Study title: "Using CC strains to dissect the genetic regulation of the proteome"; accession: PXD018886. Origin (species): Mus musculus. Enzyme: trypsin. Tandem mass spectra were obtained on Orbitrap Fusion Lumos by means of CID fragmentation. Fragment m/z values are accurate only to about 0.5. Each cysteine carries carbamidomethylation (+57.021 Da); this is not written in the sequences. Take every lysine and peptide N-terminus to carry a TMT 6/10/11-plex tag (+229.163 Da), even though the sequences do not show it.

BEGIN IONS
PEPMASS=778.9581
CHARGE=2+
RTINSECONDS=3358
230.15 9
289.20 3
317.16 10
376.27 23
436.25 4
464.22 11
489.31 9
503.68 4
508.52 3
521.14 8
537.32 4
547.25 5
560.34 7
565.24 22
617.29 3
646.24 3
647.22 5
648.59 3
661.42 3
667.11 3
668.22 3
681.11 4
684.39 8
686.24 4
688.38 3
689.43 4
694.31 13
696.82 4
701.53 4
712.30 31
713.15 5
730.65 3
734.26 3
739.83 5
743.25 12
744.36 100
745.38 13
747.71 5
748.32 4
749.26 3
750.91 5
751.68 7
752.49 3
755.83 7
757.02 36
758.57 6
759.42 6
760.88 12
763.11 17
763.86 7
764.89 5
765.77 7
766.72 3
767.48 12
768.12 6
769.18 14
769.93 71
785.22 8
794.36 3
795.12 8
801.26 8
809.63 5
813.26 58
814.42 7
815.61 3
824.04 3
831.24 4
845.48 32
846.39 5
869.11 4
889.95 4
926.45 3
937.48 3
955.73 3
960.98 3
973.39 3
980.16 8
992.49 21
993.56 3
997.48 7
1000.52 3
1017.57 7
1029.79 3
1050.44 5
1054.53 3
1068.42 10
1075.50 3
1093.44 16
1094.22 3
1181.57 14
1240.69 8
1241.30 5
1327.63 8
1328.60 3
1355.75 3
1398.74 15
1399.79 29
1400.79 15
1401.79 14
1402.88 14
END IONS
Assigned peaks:
| m/z | ion |
|---|---|
| 744.36 | y5+ |
| 769.93 | parent-H2O++ |
| 813.26 | b5+ |
| 845.48 | y6+ |
| 712.30 | b4+ |
| 376.27 | y1+ |
| 565.24 | b3+ |
| 992.49 | y7+ |
| 1093.44 | y8+ |
| 1181.57 | b9+ |
| 745.38 | y5+ iso1 |
| 694.31 | b4-H2O+ |
| 464.22 | b2+ |
| 317.16 | b1+ |
| 1068.42 | b8+ |
| 489.31 | y2+ |
| 684.39 | a4+ |
| 1240.69 | y9+ |
| 560.34 | y3+ |
| 814.42 | b5+ iso1 |
| 997.48 | b7+ |
| 713.15 | b4+ iso1 |
| 1050.44 | b8-H2O+ |
| 846.39 | y6+ iso1 |
| 436.25 | a2+ |
| 537.32 | a3+ |
| 993.56 | y7+ iso1 |
| 1075.50 | y8-H2O+ |
| 289.20 | a1+ |
Putative peptide: SFTFTPSALK, 99%
Mods: only the fixed ones
Calculated mass: 1555.9016 Da
Share of listed intensity explained: 54%
Bond coverage: 8 of 9
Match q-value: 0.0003
Protein: 7-alpha-hydroxycholest-4-en-3-one 12-alpha-hydroxylase (Cyp8b1, O88962)
Measured neutral mass: 1555.902 Da